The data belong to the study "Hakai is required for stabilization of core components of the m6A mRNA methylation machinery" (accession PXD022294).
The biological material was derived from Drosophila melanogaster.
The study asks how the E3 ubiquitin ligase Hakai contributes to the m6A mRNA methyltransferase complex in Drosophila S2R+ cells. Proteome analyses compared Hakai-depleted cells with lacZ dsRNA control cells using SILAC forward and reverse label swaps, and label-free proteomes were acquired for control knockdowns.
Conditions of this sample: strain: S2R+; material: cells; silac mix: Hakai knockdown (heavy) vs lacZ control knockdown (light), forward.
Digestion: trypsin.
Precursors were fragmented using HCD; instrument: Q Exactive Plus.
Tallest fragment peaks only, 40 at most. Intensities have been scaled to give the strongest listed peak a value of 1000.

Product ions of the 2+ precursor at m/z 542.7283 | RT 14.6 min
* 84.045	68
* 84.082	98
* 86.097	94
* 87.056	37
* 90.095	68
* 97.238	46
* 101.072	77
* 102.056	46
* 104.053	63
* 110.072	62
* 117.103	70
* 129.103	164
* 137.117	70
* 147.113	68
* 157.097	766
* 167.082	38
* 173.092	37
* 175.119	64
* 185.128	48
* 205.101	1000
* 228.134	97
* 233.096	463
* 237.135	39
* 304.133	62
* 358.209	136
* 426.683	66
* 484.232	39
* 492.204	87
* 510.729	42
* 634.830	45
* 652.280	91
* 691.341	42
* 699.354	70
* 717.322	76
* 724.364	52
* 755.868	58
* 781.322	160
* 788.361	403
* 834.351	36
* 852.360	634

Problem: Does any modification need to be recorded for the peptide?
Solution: Yes, the peptide has oxidation on M5 and oxidation on M6.

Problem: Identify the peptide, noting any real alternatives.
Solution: TMAEM(ox)M(ox)PNK
Confidence: 0.99

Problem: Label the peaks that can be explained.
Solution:
147.113 y1
358.209 y3
652.280 y5
781.322 y6
852.360 y7
426.683 y7 2+
492.204 y8 2+
233.096 b2
304.133 b3
129.103 y1-H2O
717.322 y6-CH4SO
788.361 y7-CH4SO
834.351 y7-H2O
205.101 a2
510.729 precursor-CH4SO 2+
84.045 imm E-H2O
84.082 imm K-NH3
87.056 imm N
102.056 imm E
104.053 imm M